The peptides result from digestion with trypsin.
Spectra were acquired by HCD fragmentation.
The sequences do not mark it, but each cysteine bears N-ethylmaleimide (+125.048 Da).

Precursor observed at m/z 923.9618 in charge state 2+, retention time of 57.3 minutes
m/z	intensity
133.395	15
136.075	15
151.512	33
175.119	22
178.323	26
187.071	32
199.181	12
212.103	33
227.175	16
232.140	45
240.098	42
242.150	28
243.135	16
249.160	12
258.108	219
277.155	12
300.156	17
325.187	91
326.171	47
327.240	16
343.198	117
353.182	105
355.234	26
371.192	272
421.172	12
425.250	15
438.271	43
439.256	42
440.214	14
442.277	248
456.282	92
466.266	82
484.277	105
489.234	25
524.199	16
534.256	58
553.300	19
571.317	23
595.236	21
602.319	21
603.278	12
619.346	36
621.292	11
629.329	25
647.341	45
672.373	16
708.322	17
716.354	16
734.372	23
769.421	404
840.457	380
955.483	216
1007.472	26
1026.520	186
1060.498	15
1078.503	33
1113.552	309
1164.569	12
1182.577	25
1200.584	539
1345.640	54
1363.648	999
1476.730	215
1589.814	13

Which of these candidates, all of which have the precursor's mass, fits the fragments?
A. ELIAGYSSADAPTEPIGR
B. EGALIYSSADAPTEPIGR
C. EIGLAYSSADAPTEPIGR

Option B, EGALIYSSADAPTEPIGR. Count the b and y ions that match: 18 for A, 22 for B and 19 for C.

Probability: 99%
Interpreted peaks:
imm Y: 136.075
y1: 175.119
b2: 187.071
int. LI-28: 199.181
int. LI: 227.175
y2: 232.140
b3-18: 240.098
int. GAL: 242.150
int. IY-28: 249.160
b3: 258.108
int. IY: 277.155
a4: 343.198
b4-18: 353.182
int. GALI: 355.234
b4: 371.192
y4-17: 425.250
y4: 442.277
a5: 456.282
b5-18: 466.266
b5: 484.277
y5: 571.317
a6: 619.346
b6-18: 629.329
b6: 647.341
y6: 672.373
b7-18: 716.354
b7: 734.372
y7: 769.421
y8: 840.457
y9: 955.483
b10: 1007.472
y10: 1026.520
b11-18: 1060.498
b11: 1078.503
y11: 1113.552
y12-18: 1182.577
y12: 1200.584
y13-18: 1345.640
y13: 1363.648
y14: 1476.730
y15: 1589.814